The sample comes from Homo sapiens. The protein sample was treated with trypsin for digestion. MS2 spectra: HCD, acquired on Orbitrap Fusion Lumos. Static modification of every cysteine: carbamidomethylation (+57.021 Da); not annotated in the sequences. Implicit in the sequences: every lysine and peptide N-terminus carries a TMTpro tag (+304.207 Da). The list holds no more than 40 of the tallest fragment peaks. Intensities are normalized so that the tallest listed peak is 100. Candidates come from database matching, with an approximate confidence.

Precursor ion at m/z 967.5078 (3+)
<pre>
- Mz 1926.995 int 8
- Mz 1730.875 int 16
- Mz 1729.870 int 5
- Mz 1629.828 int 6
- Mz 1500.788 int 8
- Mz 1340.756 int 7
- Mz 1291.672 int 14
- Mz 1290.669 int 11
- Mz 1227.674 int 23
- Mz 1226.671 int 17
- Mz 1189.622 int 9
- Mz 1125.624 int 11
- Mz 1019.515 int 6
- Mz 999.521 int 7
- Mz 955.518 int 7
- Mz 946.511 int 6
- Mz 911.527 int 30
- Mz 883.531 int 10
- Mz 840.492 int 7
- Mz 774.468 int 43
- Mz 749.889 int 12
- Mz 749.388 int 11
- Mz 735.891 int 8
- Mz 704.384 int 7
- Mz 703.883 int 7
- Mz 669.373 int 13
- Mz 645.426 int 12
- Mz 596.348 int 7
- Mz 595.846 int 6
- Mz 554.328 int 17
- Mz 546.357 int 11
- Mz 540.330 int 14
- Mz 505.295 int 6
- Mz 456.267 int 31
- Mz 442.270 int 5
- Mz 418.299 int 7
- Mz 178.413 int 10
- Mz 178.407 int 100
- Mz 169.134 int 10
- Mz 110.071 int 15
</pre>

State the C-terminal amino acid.
R (arginine).

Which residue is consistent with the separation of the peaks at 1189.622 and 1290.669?
Spacing 101.047 -> threonine (T), residue mass 101.048.

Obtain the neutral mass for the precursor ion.
2899.502 Da, obtained as 3 × (m/z − 1.00728).

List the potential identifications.
- LQVEHPVTECITGLDLVQEM[+15.9949]IR, 99%

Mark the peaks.
774.47 → b4
456.27 → b5^2+
911.53 → b5
1227.67 → y11-64 M+1
1226.67 → y11-64
554.33 → b7^2+
110.07 → H immonium
1291.67 → y11 M+1
669.37 → b9^2+
749.89 → b10^2+ M+1
645.43 → b3
1290.67 → y11
749.39 → b10^2+
546.36 → b2
1125.62 → y10-64
883.53 → a5
1189.62 → y10
840.49 → y7-64
596.35 → b8-18^2+ M+1
418.30 → b1
955.52 → y8-64
595.85 → b8-18^2+
1019.52 → y8
1729.87 → y15-64

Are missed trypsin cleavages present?
None were missed.

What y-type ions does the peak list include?
y8, y10 and y11.

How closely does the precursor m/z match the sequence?
The theoretical m/z is 967.5109, which gives an error of -3.2 ppm.

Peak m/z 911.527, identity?
Assignment for m/z 911.527: b5, i.e. the first 5 residues (LQVEH), charge 1+.